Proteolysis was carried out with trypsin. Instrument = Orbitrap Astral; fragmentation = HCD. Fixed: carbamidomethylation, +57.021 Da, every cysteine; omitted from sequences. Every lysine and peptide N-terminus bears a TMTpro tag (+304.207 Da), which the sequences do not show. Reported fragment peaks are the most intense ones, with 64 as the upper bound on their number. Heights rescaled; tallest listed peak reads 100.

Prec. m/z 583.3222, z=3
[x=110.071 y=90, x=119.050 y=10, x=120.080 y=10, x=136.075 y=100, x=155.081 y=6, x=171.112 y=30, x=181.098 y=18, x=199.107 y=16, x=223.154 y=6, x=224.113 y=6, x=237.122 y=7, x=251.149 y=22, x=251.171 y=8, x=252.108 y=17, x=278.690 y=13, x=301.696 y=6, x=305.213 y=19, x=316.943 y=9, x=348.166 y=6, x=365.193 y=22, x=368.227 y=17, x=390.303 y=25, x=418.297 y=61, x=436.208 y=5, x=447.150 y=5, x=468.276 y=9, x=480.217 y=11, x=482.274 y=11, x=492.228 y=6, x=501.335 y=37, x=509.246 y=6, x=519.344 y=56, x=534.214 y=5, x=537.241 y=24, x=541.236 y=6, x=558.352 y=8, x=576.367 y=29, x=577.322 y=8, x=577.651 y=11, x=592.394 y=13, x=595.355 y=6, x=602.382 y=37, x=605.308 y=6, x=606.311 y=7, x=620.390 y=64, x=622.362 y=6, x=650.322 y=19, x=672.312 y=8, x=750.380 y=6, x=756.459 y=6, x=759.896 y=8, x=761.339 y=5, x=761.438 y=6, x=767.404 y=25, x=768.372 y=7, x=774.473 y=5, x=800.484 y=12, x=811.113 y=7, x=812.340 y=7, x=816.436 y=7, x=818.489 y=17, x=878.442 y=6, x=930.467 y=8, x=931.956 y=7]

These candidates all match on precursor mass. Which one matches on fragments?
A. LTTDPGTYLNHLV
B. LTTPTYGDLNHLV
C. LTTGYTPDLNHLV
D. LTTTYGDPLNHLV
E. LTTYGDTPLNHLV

B, sequence LTTPTYGDLNHLV. Matching the b and y ions to the spectrum gives 6 for A, 9 for B, 6 for C, 6 for D and 6 for E.

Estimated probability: 99%
Matched peaks: 368.23 y3, 482.27 y4, 595.36 y5, 767.40 y7, 930.47 y8, 418.30 b1, 519.34 b2, 620.39 b3, 818.49 b5, 750.38 y7-NH3, 606.31 y11-H2O++, 501.34 b2-H2O, 602.38 b3-H2O, 800.48 b5-H2O, 390.30 a1, 592.39 a3, 577.32 precursor-H2O+++, 577.65 precursor-NH3+++, 171.11 internal TP-CO, 181.10 internal TP-H2O, 199.11 internal TP, 223.15 internal HL-CO, 224.11 internal NH-CO, 251.15 internal HL, 252.11 internal NH, 365.19 internal LNH, 480.22 internal DLNH, 534.21 internal PTYGD, 110.07 Imm-H, 136.08 Imm-Y, 305.21 whole tag